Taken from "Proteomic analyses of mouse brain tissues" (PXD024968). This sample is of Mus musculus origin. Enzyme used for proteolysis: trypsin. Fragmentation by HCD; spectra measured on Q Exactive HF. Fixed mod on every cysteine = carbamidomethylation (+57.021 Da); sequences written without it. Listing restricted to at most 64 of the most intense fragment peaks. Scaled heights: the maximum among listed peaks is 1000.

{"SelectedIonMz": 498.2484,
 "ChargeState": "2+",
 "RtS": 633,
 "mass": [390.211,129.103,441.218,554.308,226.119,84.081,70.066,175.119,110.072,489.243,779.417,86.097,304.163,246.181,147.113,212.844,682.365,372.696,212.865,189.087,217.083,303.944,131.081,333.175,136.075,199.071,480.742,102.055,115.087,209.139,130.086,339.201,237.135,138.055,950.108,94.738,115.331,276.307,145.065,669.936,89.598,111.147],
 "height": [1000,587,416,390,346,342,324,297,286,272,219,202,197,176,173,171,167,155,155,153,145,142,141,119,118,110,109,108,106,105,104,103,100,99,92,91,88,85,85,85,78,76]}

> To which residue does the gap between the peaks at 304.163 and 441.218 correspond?
The residue mass of histidine (H) is 137.059, which matches the gap of 137.055.

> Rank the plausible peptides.
ESPQLHER
ID confidence: 0.99

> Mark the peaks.
ion	m/z
y1	175.119
y2	304.163
y3	441.218
y4	554.308
y5	682.365
y6	779.417
y6++	390.211
b2	217.083
y5-NH3++	333.175
b2-H2O	199.071
a1	102.055
a2	189.087
p-H2O++	489.243
int PQ	226.119
int PQL	339.201
imm P	70.066
imm L/I	86.097
imm H	110.072

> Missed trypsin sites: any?
Missed sites: 0.

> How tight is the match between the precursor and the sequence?
Referenced to the computed m/z of 498.2489, the error is -1.0 ppm.

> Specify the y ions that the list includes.
y1, y2, y3, y4, y5 and y6.